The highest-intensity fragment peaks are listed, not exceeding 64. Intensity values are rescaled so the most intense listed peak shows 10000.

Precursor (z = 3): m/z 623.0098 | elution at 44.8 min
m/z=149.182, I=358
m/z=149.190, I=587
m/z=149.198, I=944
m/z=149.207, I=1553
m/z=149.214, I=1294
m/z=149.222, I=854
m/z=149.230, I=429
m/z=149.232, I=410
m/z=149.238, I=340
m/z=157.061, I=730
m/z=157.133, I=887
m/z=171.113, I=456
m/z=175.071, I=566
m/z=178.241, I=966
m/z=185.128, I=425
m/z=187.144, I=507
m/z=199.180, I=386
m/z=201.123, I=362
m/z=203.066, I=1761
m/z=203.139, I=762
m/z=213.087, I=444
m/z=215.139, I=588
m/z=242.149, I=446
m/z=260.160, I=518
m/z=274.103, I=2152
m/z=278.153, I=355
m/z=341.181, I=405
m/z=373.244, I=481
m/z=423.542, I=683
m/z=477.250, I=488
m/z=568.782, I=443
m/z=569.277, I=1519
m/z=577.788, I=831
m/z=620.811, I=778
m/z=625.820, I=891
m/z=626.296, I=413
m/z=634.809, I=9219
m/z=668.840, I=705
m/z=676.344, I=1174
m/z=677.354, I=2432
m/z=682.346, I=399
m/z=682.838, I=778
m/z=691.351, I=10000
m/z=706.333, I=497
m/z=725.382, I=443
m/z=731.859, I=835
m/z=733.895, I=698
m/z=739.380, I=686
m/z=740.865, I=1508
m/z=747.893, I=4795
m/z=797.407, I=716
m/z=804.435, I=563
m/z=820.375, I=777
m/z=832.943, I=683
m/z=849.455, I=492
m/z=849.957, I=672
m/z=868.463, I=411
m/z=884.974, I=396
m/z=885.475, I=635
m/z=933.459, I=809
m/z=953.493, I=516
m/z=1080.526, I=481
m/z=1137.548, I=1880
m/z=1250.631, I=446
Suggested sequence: FRGHLDNISNNLLIGAI
Posterior probability: 99%
Mods: none
Formula: C83H135N25O24
Precursor error: -1.9 ppm
Intensity explained: 53%
From protein: Aconitate hydratase, mitochondrial (ACO2, Q99798)
Protein positions: 606-622
Organism: Homo sapiens
Neutral mass: 1866.008 Da
Specificity: one end was not made by the enzyme
Order not fixed by the main ion series: F1-I8, S9-N10
Explained peaks: b12 2+ = 691.351; b11 2+ = 634.809; b13 2+ = 747.893; b10-NH3 = 1137.548; b10-NH3 2+ = 569.277; b10 2+ = 577.788; b12-NH3 2+ = 682.838; y2 = 203.139; b13-NH3 2+ = 739.380; b15 2+ = 832.943; b14 2+ = 804.435; y3 = 260.160; b8 = 953.493; b8 2+ = 477.250; y4 = 373.244; int IG = 171.113; y3-H2O = 242.149; b10-H2O 2+ = 568.782; y2-H2O = 185.128; b11-NH3 2+ = 626.296; b16 2+ = 868.463; b12-H2O 2+ = 682.346; int IS = 201.123

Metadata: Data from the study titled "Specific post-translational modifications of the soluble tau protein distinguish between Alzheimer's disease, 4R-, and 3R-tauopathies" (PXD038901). Sample species: Homo sapiens. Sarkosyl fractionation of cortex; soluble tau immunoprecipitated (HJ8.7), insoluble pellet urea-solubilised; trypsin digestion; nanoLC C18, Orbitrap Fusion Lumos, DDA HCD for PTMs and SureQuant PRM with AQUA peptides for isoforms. Recorded for this sample: material: post mortem brain cortex. Digestion was done with trypsin. Fragment spectra were generated by HCD and measured on Orbitrap Fusion Lumos.